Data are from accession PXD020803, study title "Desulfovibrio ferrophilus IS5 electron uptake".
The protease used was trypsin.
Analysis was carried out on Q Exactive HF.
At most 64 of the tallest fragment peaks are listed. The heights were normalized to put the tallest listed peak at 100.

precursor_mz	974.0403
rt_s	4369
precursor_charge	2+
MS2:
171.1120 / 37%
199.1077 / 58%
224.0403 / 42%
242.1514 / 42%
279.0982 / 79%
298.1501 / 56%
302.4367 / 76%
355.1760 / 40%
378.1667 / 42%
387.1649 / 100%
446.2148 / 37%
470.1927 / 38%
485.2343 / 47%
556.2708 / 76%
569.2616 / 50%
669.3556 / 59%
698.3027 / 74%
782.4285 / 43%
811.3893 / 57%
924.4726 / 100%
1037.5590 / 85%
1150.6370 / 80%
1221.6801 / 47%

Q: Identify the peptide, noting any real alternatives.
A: AGLPTSAQAILLIEVDGHAA - 90%

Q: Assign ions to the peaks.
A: y3 at 298.1501, y4 at 355.1760, y5 at 470.1927, y6 at 569.2616, y7 at 698.3027, y8 at 811.3893, y9 at 924.4726, y10 at 1037.5590, y11 at 1150.6370, y12 at 1221.6801, b3 at 242.1514, int GL at 171.1120, int PT at 199.1077, int PTSAQ at 485.2343, int PTSAQA at 556.2708

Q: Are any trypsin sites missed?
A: Count: 0.